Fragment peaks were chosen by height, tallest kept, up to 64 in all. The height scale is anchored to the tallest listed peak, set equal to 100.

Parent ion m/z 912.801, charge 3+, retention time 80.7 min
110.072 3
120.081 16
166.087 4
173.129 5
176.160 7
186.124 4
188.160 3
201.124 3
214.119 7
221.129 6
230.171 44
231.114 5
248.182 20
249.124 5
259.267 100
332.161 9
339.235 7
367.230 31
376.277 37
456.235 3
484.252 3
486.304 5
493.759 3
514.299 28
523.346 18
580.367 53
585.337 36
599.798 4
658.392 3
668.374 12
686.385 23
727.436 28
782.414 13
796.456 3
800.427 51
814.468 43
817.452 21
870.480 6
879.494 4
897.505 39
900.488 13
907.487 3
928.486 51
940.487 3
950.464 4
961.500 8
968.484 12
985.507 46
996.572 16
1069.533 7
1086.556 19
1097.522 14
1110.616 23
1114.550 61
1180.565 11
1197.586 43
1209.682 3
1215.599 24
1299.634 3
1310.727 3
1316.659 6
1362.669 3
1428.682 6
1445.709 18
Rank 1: (tmt)-HFATNQGETFTVNVM(ox)SFGFK(tmt)
Certainty: 0.99
Chemical formula: C119[13C]8H188N28[15N]2O35S | Monoisotopic mass: 2735.3783 Da | Intensity explained: 80% | Species: Bacillus subtilis | Residues whose order the peaks leave open: T11-V14
Peaks accounted for: 110.072 = immonium H, 120.081 = immonium F, 173.129 = internal TV-CO, 186.124 = internal VN-CO, 201.124 = internal TV, 214.119 = internal VN, 221.129 = internal TF-CO, 230.171 = tag ion, 231.114 = internal TF-H2O, 249.124 = internal TF, 339.235 = a1, 367.230 = b1, 376.277 = y1, 456.235 = b6-NH3++, 484.252 = b7-H2O++, 486.304 = a2, 514.299 = b2, 523.346 = y2, 580.367 = y3, 585.337 = b3, 658.392 = a4, 668.374 = b4-H2O, 686.385 = b4, 727.436 = y4, 782.414 = b5-H2O, 796.456 = y5-H2O, 800.427 = b5, 814.468 = y5, 897.505 = y6-CH4SO, 900.488 = a6, 928.486 = b6, 961.500 = y6, 968.484 = b7-NH3, 985.507 = b7, 996.572 = y7-CH4SO, 1086.556 = a8, 1097.522 = b8-NH3, 1110.616 = y8-CH4SO, 1114.550 = b8, 1197.586 = b9-H2O, 1209.682 = y9-CH4SO, 1215.599 = b9, 1310.727 = y10-CH4SO, 1362.669 = b10, 1445.709 = b11-H2O

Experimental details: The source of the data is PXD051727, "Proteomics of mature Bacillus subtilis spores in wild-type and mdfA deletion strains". The sample was obtained from Bacillus subtilis PY79. Sample conditions: strain: PY79; material: mature spores; extract: high pH reversed-phase peptide fraction; fraction: 7. The enzyme used for digestion was trypsin. The mass spectrometer used for acquisition was Orbitrap Fusion.